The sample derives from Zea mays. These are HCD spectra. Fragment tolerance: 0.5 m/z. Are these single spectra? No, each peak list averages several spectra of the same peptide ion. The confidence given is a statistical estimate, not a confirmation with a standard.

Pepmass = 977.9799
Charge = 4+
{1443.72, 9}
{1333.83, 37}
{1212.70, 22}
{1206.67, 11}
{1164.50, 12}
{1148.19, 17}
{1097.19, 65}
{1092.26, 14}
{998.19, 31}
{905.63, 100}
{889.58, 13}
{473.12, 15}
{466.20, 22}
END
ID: EYQSLTSYASLLEENWGKPPGHLNSDGENLLVYGK - possible
Ion assignments:
  905.63 y(17)++
  1097.19 y(30)+++
  1333.83 y(24)++
  998.19 y(19)++
  1212.70 y(22)++
  466.20 y(4)+
  1148.19 y(21)++
  889.58 y(24)+++
  1206.67 y(33)+++